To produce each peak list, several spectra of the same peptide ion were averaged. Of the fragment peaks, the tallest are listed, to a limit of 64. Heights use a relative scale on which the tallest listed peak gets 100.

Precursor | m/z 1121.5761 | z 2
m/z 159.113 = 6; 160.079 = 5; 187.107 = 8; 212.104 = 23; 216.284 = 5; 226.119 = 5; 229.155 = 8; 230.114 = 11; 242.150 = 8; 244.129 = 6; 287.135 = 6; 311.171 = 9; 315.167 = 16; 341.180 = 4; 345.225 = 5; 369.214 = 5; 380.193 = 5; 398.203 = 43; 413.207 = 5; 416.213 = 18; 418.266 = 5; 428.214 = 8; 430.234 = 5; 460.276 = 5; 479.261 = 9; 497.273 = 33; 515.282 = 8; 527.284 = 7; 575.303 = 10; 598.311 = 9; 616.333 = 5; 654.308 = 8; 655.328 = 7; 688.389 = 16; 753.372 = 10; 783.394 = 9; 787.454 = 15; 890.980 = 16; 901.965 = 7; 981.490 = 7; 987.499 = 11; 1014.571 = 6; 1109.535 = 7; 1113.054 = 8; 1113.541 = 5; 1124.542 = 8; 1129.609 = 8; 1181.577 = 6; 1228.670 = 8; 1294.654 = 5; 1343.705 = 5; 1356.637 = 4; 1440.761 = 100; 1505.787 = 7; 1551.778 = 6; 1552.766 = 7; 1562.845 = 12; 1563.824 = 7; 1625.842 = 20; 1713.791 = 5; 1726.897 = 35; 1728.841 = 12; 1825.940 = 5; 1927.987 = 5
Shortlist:
#1 SVQTVTGQ(deam)PDVDQVVLDEAIK [high, 99%]
Mods: deamidation on Q8
Formula: C96H160N24O37
Theoretical neutral mass: 2241.1376 Da
Cleavages seen: 14 of 20
Organism: Escherichia coli
Explained peaks: 159.113: a2, 187.107: b2, 212.104: QT-H2O internal, 230.114: QT internal, 315.167: b3, 398.203: b4-H2O, 416.213: b4, 430.234: QTVT internal, 460.276: y4, 497.273: b5-H2O, 515.282: b5, 575.303: y5, 616.333: b6, 654.308: PDVDQV internal, 688.389: y6, 787.454: y7, 1113.054: precursor-NH3^2, 1113.541: b11, 1129.609: y10, 1228.670: y11, 1343.705: y12, 1356.637: b13, 1440.761: y13, 1551.778: y14-H2O, 1552.766: y14-NH3, 1927.987: y18

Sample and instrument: The specimen is from Escherichia coli. These are HCD spectra.